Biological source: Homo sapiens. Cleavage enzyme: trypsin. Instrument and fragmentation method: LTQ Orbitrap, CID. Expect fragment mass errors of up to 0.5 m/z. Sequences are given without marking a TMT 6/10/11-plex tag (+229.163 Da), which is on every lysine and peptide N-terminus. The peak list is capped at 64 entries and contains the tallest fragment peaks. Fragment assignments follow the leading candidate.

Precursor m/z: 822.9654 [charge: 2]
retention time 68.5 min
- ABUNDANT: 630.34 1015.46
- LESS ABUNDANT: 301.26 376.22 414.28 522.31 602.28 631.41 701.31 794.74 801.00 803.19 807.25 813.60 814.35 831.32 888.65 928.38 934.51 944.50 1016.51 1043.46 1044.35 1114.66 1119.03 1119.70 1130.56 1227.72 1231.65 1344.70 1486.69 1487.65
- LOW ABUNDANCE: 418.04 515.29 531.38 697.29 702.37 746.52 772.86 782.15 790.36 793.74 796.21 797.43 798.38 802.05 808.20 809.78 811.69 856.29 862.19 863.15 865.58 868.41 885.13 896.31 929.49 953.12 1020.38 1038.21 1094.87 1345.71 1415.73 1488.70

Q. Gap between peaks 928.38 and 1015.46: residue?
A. The match is serine (S): gap 87.08, residue mass 87.03.

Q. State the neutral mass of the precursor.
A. Neutral mass = 2 × (m/z − 1.00728) = 1643.916 Da.

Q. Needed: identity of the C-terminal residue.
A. R = arginine.

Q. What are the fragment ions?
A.
301.26 → b1
414.28 → b2
515.29 → b3
531.38 → y4
602.28 → y5
630.34 → b4
631.41 → b4 isotope
701.31 → y6
831.32 → b6
928.38 → y8
929.49 → y8 isotope
944.50 → b7
1015.46 → y9
1016.51 → y9 isotope
1043.46 → b8
1114.66 → b9
1130.56 → y10
1227.72 → b10
1231.65 → y11
1344.70 → y12
1345.71 → y12 isotope

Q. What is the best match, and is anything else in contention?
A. {"ALTDSNIVAIWGR": "very high, 99%"}